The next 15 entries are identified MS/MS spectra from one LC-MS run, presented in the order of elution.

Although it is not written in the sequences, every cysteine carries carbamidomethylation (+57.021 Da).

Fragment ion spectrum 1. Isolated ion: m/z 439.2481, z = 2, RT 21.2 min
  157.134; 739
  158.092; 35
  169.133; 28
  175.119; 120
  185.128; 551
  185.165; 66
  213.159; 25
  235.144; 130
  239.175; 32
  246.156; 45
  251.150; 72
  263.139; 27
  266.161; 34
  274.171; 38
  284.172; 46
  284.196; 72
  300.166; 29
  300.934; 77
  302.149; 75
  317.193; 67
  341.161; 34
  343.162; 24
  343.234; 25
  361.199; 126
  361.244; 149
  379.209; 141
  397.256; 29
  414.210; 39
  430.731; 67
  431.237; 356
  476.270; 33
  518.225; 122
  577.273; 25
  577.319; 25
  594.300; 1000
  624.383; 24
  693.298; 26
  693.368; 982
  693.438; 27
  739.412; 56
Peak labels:
mz,ion
175.119,y1 +R
246.156,y2 +A
317.193,y3 +A
431.237,y4 +N
594.300,y5 +Y
693.368,y6 +V
185.128,b2 +AL
284.196,b3 +V
158.092,y1-NH3
300.166,y3-NH3
414.210,y4-NH3
577.273,y5-NH3
157.134,a2
430.731,precursor-NH3^2
185.165,LV-CO internal
213.159,LV internal
235.144,VY-CO internal
263.139,VY internal
Candidate: ALVYNAAR
ID confidence: very strong, 99%
Mods: none | Chemical formula: C39H64N12O11 | Cleavages seen: 6 of 7 | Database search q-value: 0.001 | Order not fixed by the main ion series: A1-L2

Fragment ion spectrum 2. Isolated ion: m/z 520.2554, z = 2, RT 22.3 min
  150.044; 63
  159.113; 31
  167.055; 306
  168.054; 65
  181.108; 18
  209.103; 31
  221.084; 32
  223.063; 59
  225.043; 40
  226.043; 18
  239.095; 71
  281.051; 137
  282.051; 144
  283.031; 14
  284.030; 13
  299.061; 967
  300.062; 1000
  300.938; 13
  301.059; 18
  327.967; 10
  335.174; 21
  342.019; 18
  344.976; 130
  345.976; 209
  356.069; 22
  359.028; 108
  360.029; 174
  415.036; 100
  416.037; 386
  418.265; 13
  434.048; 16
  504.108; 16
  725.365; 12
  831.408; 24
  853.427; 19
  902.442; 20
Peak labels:
mz,ion
335.174,y3 +GMK
831.408,y7
902.442,y8 +A
209.103,b2 +HA
181.108,a2
Candidate: HAYYGIGMK
ID confidence: strong, 90%
Mods: none | Chemical formula: C48H70N12O12S | Cleavages seen: 3 of 8 | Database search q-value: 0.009 | Order not fixed by the main ion series: Y3-I6, G7-K9

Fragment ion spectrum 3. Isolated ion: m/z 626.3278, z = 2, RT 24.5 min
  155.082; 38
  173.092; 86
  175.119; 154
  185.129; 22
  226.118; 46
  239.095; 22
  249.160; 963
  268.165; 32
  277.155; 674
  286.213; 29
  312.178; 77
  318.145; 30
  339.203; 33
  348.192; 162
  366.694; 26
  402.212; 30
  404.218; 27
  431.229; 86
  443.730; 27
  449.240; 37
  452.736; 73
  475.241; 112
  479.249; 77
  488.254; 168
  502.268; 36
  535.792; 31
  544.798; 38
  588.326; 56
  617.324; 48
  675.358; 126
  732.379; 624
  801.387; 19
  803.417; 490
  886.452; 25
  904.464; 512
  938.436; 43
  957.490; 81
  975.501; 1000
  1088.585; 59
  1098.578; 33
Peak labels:
mz,ion
175.119,y1 +R
312.178,y2 +H
475.241,y3 +Y
588.326,y4 +I
675.358,y5 +S
732.379,y6 +G
366.694,y6^2
803.417,y7 +A
402.212,y7^2
904.464,y8 +T
452.736,y8^2
975.501,y9 +A
488.254,y9^2
1088.585,y10 +L
544.798,y10^2
277.155,b2 +YL
348.192,b3 +A
449.240,b4 +T
886.452,y8-H2O
443.730,y8-H2O^2
957.490,y9-H2O
479.249,y9-H2O^2
535.792,y10-H2O^2
431.229,b4-H2O
502.268,b5-H2O
249.160,a2
617.324,precursor-H2O^2
155.082,AT-H2O internal
173.092,AT internal
185.129,LA internal
Candidate: YLATAGSIYHR
ID confidence: very strong, 99%
Mods: none | Chemical formula: C57H86N16O16 | Cleavages seen: 10 of 10 | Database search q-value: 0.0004 | Order not fixed by the main ion series: none

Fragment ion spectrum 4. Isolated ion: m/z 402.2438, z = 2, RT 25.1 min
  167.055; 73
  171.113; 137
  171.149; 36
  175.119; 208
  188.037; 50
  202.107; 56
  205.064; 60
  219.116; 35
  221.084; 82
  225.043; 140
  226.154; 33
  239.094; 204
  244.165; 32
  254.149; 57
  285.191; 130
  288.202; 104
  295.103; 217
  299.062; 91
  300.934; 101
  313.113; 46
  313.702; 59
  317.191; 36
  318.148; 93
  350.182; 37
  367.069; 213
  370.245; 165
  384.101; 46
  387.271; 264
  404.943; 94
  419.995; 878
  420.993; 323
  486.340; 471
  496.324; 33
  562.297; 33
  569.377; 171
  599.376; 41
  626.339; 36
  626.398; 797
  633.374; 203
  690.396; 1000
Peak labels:
mz,ion
175.119,y1 +R
288.202,y2 +I
387.271,y3 +V
486.340,y4 +V
633.374,y5 +M(ox)
317.191,y5^2
690.396,y6 +G
171.113,b2 +IG
318.148,b3 +M(ox)
370.245,y3-NH3
569.377,y5-CH4SO
285.191,y5-CH4SO^2
626.398,y6-CH4SO
254.149,b3-CH4SO
Candidate: IGM(ox)VVIR
ID confidence: very strong, 99%
Mods: oxidation on M3 | Chemical formula: C35H66N10O9S | Cleavages seen: 6 of 6 | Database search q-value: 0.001 | Order not fixed by the main ion series: none

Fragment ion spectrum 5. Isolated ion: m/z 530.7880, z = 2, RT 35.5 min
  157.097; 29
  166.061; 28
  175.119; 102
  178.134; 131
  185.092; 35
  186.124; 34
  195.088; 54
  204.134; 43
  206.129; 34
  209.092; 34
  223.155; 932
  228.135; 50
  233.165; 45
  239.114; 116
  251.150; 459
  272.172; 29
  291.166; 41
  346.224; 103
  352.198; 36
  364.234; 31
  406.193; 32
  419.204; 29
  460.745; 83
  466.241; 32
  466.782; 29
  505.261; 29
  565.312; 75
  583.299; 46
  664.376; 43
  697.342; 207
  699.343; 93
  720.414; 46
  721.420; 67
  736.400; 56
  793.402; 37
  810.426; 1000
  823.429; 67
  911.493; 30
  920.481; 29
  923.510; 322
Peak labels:
mz,ion
175.119,y1 +R
583.299,y4 +FNF
697.342,y5 +N
810.426,y6 +I
923.510,y7 +I
251.150,b2 +HI
364.234,b3 +I
419.204,y3-NH3
793.402,y6-NH3
346.224,b3-H2O
223.155,a2
228.135,IN internal
Candidate: HIINFNFR
ID confidence: very strong, 99%
Mods: none | Chemical formula: C50H73N15O11 | Cleavages seen: 5 of 7 | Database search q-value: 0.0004 | Order not fixed by the main ion series: F5-F7

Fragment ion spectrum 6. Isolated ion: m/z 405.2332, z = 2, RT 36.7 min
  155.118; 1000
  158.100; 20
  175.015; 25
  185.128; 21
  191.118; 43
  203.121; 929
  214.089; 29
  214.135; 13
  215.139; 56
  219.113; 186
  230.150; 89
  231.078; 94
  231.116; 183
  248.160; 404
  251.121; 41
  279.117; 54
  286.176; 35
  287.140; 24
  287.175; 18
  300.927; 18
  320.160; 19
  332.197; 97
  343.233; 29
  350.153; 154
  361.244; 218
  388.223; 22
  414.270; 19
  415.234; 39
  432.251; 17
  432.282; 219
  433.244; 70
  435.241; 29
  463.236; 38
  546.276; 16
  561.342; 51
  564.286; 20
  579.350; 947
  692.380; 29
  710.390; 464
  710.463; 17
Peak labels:
mz,ion
248.160,y2 +TK
361.244,y3 +L
432.282,y4 +A
579.350,y5 +F
710.390,y6 +M
231.116,b2 +VM
230.150,y2-H2O
343.233,y3-H2O
414.270,y4-H2O
561.342,y5-H2O
692.380,y6-H2O
203.121,a2
185.128,AL internal
191.118,FA-CO internal
215.139,LT internal
219.113,FA internal
251.121,MF-CO internal
279.117,MF internal
286.176,ALT internal
332.197,FAL internal
350.153,MFA internal
433.244,FALT internal
463.236,MFAL internal
Candidate: VMFALTK
ID confidence: very strong, 99%
Mods: none | Chemical formula: C38H64N8O9S | Cleavages seen: 5 of 6 | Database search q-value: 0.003 | Order not fixed by the main ion series: T6-K7

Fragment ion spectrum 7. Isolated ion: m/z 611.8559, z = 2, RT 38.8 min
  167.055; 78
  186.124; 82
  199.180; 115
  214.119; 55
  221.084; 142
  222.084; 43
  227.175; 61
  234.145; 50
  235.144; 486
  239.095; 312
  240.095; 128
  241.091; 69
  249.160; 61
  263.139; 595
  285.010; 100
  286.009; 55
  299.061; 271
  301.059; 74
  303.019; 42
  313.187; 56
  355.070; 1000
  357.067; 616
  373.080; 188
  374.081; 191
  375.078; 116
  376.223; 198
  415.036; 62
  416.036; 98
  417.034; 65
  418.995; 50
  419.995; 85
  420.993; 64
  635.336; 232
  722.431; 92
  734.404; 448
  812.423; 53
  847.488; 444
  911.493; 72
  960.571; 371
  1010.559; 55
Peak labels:
mz,ion
234.145,y2 +SK
635.336,y6
734.404,y7 +V
847.488,y8 +I
960.571,y9 +I
263.139,b2 +VY
376.223,b3 +I
235.144,a2
Candidate: VYIIVSNSISK
ID confidence: very strong, 99%
Mods: none | Chemical formula: C56H95N13O17 | Cleavages seen: 5 of 10 | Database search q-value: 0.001 | Order not fixed by the main ion series: V1-Y2, S6-I9, S10-K11

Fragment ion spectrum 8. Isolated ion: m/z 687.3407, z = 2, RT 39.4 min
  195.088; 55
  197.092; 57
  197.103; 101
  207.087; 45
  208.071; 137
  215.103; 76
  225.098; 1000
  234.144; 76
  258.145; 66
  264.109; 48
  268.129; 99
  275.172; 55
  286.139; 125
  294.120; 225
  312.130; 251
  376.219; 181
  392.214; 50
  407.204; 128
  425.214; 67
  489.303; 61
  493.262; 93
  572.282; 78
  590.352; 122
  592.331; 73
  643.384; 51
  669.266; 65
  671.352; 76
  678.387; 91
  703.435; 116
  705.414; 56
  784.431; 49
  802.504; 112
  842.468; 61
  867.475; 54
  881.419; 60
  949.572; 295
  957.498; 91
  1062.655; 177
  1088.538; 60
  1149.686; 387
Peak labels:
mz,ion
234.144,y2 +SK
392.214,y4 +GT
493.262,y5 +T
592.331,y6 +V
705.414,y7 +L
842.468,y8 +H
957.498,y9 +D
1088.538,y10 +M
215.103,b2 +(ac)-AT
286.139,b3 +A
669.266,b6 +MDH
881.419,b8 +LV
197.092,b2-H2O
268.129,b3-H2O
258.145,a3
Candidate: (ac)-ATAMDHLVTGTSK
ID confidence: very strong, 99%
Mods: acetylation on the N-terminus | Chemical formula: C57H96N16O21S | Cleavages seen: 9 of 12 | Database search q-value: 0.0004 | Order not fixed by the main ion series: A1-T2, G10-T11, S12-K13
Probable second peptide in the scan: SHSIFVITITQK [z=2] - b2 225.098, y2 275.172, b3 312.130, y3 376.219, b4 425.214, y4 489.303, b5 572.282, y5 590.352, b6 671.352, y6 703.435, b7 784.431, y7 802.504, y8 949.572, y9 1062.655, y10 1149.686

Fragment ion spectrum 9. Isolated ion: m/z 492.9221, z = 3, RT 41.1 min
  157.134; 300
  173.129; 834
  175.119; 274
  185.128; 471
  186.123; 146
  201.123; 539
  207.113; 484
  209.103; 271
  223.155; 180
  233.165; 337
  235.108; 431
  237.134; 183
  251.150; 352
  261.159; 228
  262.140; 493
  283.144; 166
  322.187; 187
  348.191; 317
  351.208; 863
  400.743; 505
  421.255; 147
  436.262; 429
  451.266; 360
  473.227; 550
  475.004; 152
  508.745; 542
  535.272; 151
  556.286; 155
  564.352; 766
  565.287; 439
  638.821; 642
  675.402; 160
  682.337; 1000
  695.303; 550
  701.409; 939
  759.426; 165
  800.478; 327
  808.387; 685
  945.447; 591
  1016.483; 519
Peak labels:
mz,ion
262.140,y2 +DK
535.272,y5 +SSV
695.303,y6 +C
808.387,y7 +L
945.447,y8 +H
473.227,y8^2
1016.483,y9 +A
508.745,y9^2
565.287,y10^2 +L
638.821,y11^2 +F
682.337,y12^2 +S
201.123,b2 +LS
348.191,b3 +F
556.286,y10-H2O^2
173.129,a2
157.134,LA-CO internal
185.128,LA internal
207.113,SF-CO internal
209.103,AH internal
223.155,HL-CO internal
233.165,FL-CO internal
235.108,SF internal
251.150,HL internal
261.159,FL internal
322.187,LAH internal
Candidate: LSFLAHLCSSVDK
ID confidence: very strong, 99%
Mods: only the fixed ones | Chemical formula: C65H105N17O20S | Cleavages seen: 9 of 12 | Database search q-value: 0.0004 | Order not fixed by the main ion series: S9-V11, D12-K13

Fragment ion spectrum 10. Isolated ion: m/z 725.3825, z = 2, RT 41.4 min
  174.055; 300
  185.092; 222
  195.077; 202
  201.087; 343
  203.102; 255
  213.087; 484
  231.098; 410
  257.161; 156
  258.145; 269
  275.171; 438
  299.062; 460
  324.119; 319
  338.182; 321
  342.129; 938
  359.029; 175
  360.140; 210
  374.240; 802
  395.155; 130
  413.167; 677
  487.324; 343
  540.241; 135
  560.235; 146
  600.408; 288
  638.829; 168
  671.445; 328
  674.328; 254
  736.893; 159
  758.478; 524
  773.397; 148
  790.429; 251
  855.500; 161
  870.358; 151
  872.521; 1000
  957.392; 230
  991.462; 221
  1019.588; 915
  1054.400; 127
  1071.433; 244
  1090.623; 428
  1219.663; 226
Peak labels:
mz,ion
275.171,y2 +QK
374.240,y3 +V
487.324,y4 +I
600.408,y5 +L
671.445,y6 +A
758.478,y7 +S
872.521,y8 +N
1019.588,y9 +F
1090.623,y10 +A
1219.663,y11 +E
231.098,b2 +ET
360.140,b3 +E
257.161,y2-H2O
258.145,y2-NH3
855.500,y8-NH3
213.087,b2-H2O
342.129,b3-H2O
413.167,b4-H2O
560.235,b5-H2O
203.102,a2
201.087,EA internal
Candidate: ETEAFNSALIVQK
ID confidence: very strong, 99%
Mods: none | Chemical formula: C64H104N16O22 | Cleavages seen: 10 of 12 | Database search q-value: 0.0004 | Order not fixed by the main ion series: E1-T2, Q12-K13

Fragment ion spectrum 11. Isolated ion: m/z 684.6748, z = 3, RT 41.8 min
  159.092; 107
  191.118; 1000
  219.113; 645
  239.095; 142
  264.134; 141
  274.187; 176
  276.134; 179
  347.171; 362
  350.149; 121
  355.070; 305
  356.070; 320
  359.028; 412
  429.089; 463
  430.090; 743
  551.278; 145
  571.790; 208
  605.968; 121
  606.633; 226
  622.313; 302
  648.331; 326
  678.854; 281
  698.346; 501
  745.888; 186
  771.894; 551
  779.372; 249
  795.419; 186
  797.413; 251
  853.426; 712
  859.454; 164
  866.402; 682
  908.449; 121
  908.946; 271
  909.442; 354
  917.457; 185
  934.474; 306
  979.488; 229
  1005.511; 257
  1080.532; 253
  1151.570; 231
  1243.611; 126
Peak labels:
mz,ion
551.278,y5
698.346,y6 +F
797.413,y7 +V
934.474,y8 +H
1005.511,y9 +A
571.790,y10^2 +H
1243.611,y11 +T
622.313,y11^2
678.854,y12^2 +L
771.894,y13^2 +W
853.426,y14^2 +Y
917.457,y15^2 +Q
219.113,b2 +AF
347.171,b3 +Q
908.449,y15-H2O^2
908.946,y15-NH3^2
191.118,a2
276.134,FQ internal
350.149,YW internal
159.092,W immonium
909.442,y15-NH3^2 isotope
Candidate: AFQYWLTHAHVFTTSSR
ID confidence: very strong, 99%
Mods: none | Chemical formula: C96H134N26O25 | Cleavages seen: 11 of 16 | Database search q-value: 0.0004 | Order not fixed by the main ion series: A1-F2, T13-R17

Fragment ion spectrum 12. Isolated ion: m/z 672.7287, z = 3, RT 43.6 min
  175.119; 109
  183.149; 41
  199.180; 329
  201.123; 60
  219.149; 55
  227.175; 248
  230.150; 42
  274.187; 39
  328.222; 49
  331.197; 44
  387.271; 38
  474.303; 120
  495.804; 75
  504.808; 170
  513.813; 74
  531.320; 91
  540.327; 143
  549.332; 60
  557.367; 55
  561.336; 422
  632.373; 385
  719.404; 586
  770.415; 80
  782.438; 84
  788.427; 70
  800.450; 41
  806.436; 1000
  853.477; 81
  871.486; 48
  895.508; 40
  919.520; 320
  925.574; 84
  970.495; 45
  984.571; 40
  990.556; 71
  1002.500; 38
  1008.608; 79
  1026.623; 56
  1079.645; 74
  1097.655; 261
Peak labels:
mz,ion
175.119,y1 +R
274.187,y2 +V
387.271,y3 +I
474.303,y4 +S
561.336,y5 +S
632.373,y6 +A
719.404,y7 +S
806.436,y8 +S
919.520,y9 +L
990.556,y10 +A
895.508,y18^2
227.175,b2 +LL
328.222,b3 +T
557.367,b5 +TK
925.574,b9
1026.623,b10 +T
513.813,b10^2
1097.655,b11 +A
549.332,b11^2
788.427,y8-H2O
1008.608,b10-H2O
504.808,b10-H2O^2
1079.645,b11-H2O
540.327,b11-H2O^2
199.180,a2
201.123,IS internal
230.150,TK internal
331.197,TTK internal
Candidate: LLTTKPISATALSSASSIVR
ID confidence: very strong, 99%
Mods: none | Chemical formula: C88H158N24O29 | Cleavages seen: 14 of 19 | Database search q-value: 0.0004 | Order not fixed by the main ion series: T4-K5, P6-A9

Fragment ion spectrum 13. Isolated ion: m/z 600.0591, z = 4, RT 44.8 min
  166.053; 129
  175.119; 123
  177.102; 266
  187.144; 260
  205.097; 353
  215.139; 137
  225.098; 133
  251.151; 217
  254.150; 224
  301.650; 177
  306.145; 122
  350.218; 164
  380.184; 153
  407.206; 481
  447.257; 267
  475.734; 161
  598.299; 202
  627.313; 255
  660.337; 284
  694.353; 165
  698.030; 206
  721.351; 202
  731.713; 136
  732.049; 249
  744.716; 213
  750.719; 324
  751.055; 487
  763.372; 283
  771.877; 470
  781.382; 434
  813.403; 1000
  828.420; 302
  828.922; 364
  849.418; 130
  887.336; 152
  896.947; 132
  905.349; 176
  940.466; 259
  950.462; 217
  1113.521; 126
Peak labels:
mz,ion
175.119,y1 +R
813.403,y7
407.206,y7^2
950.462,y8 +H
475.734,y8^2
1113.521,y9 +Y
721.351,y12^2 +NTL
771.877,y13^2 +T
828.420,y14^2 +L
896.947,y15^2 +H
598.299,y15^3
940.466,y16^2 +S
627.313,y16^3
660.337,y17^3 +V
698.030,y18^3 +L
731.713,y19^3 +T
750.719,y20^3 +G
205.097,b2 +FG
306.145,b3 +T
177.102,a2
187.144,TL-CO internal
215.139,TL internal
225.098,SH internal
251.151,HL internal
732.049,y19^3 isotope
751.055,y20^3 isotope
828.922,y14^2 isotope
Candidate: FGTLVSHLTNTLYHPCGLNPR
ID confidence: very strong, 99%
Mods: only the fixed ones | Chemical formula: C107H165N31O30S | Cleavages seen: 13 of 20 | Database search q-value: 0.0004 | Order not fixed by the main ion series: N10-L12, P15-P20

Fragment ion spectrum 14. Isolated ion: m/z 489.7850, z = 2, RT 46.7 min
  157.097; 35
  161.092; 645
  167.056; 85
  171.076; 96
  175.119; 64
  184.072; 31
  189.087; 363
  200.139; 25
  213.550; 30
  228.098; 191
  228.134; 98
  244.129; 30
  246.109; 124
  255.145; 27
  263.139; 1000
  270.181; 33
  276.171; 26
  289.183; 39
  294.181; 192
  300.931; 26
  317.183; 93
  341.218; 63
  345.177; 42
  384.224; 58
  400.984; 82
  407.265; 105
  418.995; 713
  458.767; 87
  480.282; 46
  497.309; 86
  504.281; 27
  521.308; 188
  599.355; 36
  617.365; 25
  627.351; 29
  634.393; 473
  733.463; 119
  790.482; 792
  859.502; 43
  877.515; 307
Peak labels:
mz,ion
294.181,y2 +FK
407.265,y3 +L
521.308,y4 +N
634.393,y5 +L
733.463,y6 +V
790.482,y7 +G
877.515,y8 +S
189.087,b2 +TS
246.109,b3 +G
345.177,b4 +V
276.171,y2-H2O
504.281,y4-NH3
617.365,y5-NH3
859.502,y8-H2O
171.076,b2-H2O
228.098,b3-H2O
161.092,a2
317.183,a4
157.097,GV internal
200.139,LN-CO internal
228.134,LN internal
244.129,SGV internal
270.181,GVL internal
341.218,LNL internal
384.224,GVLN internal
Candidate: TSGVLNLFK
ID confidence: very strong, 99%
Mods: none | Chemical formula: C45H75N11O13 | Cleavages seen: 7 of 8 | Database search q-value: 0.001 | Order not fixed by the main ion series: F8-K9

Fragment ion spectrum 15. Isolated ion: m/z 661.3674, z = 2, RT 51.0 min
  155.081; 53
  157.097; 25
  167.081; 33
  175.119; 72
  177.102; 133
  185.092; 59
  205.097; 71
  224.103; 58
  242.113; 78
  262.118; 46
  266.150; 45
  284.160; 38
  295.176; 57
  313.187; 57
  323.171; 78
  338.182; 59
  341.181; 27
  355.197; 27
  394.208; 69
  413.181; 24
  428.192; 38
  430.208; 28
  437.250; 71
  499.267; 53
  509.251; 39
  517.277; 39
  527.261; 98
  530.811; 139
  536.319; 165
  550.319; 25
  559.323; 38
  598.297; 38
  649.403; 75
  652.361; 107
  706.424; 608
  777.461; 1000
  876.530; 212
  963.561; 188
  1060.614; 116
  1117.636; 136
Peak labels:
mz,ion
175.119,y1 +R
338.182,y2 +Y
437.250,y3 +V
536.319,y4 +V
649.403,y5 +I
706.424,y6 +G
777.461,y7 +A
876.530,y8 +V
963.561,y9 +S
1060.614,y10 +P
530.811,y10^2
1117.636,y11 +G
559.323,y11^2
205.097,b2 +GF
262.118,b3 +G
550.319,y11-H2O^2
428.192,b5-H2O
527.261,b6-H2O
598.297,b7-H2O
177.102,a2
652.361,precursor-H2O^2
155.081,GP internal
157.097,PS-CO internal
167.081,PS-H2O internal
185.092,PS internal
224.103,GPS-H2O internal
242.113,GPS internal
266.150,PSV-H2O internal
284.160,PSV internal
341.181,GPSV internal
355.197,PSVA internal
Candidate: GFGPSVAGIVVYR
ID confidence: very strong, 99%
Mods: none | Chemical formula: C62H96N16O16 | Cleavages seen: 11 of 12 | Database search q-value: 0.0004 | Order not fixed by the main ion series: G1-F2

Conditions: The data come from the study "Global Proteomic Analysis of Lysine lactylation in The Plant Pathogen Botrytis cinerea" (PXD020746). Experimental condition: organism: Botrytis cinerea; strain: B05.10; material: mycelium; genotype: wild type; medium: YEPD; extract: anti-lactyllysine enriched tryptic peptides. The digestion used trypsin. Tandem mass spectra were obtained on Q Exactive HF by means of HCD fragmentation.